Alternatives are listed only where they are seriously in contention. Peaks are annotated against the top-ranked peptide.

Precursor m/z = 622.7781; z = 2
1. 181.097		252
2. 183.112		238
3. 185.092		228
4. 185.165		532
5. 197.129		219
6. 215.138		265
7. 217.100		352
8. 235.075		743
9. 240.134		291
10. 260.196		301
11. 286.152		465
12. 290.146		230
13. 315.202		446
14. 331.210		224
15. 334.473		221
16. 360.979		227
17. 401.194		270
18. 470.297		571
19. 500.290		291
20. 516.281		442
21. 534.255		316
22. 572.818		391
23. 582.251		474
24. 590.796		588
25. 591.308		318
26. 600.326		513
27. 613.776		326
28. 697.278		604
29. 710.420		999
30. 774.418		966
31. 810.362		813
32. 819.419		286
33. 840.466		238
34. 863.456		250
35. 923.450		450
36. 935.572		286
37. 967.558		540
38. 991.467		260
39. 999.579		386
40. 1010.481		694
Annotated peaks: y6 at 810.362; b2 at 235.075; y8 at 1010.481; y5 at 697.278; y4 at 582.251; y7 at 923.450; precursor-H2O^2 at 613.776; y2 at 290.146
Possible sequences:
- M[Oxidation]SSILDYEDR	99%
Mods: oxidation on M1; Elemental formula: C51H81N13O21S; Theoretical neutral mass: 1243.5391 Da; Share of listed intensity explained: 26%; Cleavages seen: 6 of 9; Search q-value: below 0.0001; Source protein: Beta-ketoacyl-[acyl-carrier-protein] synthase III (fabH, Q8KAP2); Position in protein: 143-152; Species: Chlorobaculum tepidum; Measured neutral mass: 1243.542 Da; Residues the ladder does not order: M1-S2, Y7-E8, D9-R10

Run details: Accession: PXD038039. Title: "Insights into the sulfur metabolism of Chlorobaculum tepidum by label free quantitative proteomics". organism=Chlorobaculum tepidum TLS. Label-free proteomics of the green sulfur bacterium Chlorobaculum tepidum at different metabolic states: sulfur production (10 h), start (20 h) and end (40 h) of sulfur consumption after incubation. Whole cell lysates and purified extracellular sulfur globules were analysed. Digest: trypsin. MS2 fragmentation method: HCD.